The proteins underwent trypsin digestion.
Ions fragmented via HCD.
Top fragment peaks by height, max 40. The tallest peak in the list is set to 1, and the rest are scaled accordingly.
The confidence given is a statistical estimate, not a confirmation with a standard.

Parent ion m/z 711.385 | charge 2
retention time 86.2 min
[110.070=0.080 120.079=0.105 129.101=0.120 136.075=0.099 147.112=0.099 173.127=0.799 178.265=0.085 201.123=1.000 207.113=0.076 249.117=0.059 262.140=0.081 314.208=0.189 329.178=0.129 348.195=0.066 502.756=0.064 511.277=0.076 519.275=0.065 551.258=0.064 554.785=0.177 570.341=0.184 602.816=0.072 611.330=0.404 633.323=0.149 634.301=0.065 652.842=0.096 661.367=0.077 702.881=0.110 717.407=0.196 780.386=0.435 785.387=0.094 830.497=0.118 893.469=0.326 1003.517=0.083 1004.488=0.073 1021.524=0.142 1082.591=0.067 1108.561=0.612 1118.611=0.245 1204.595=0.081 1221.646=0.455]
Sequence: TVLSQIFNEKDK (confident, 99%)
Elemental formula: C63H104N16O21
Calculated mass: 1420.7562 Da
Share of listed intensity explained: 74%
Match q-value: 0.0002
Residues whose order the peaks leave open: T1-V2, E9-K10
Interpreted peaks: 201.123 [b2+], 173.127 [a2+], 1108.561 [y9+], 1221.646 [y10+], 780.386 [y6+], 611.330 [y10++], 893.469 [y7+], 314.208 [b3+], 554.785 [y9++], 633.323 [y5+], 1021.524 [y8+], 129.101 [y1-H2O+], 702.881 [precursor-NH3++], 120.079 [imm. F], 147.112 [y1+], 1003.517 [y8-H2O+], 262.140 [y2+], 1004.488 [y8-NH3+], 602.816 [y10-NH3++], 519.275 [y4+], 502.756 [y8-NH3++]